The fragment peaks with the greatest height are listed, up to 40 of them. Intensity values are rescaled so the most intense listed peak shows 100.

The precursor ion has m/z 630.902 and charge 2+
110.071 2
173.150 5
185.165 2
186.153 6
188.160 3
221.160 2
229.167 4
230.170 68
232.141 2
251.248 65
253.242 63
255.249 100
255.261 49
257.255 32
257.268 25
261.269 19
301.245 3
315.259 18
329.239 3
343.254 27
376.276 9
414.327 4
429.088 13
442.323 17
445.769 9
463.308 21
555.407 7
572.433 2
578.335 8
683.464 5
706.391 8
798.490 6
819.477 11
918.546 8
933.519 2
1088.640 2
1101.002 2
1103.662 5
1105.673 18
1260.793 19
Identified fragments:
- 376.276: y1
- 463.308: y2
- 578.335: y3
- 706.391: y4
- 819.477: y5
- 918.546: y6
- 343.254: b1
- 442.323: b2
- 555.407: b3
- 683.464: b4
- 798.490: b5
- 315.259: a1
- 414.327: a2
- 1260.793: parent
- 230.170: tag ion
Top hit: [TMT6plex]-LVLQDSK[TMT6plex] (99%)
Molecular formula: C51[13C]8H103N11[15N]2O16; Calculated mass: 1259.7855 Da; Matched intensity: 35%; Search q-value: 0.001; Protein's organism: Cyprinodon variegatus

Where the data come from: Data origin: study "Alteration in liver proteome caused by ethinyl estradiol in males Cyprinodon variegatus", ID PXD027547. Source organism: Cyprinodon variegatus. Sample conditions: run type: fraction series; material: liver; sex: male; TMT mix: 5 ethinyl estradiol 100 ng/L pools and 5 solvent control (DMSO) pools; time: 7 days exposure. The enzyme used for digestion was trypsin. Spectra from LTQ Orbitrap Elite.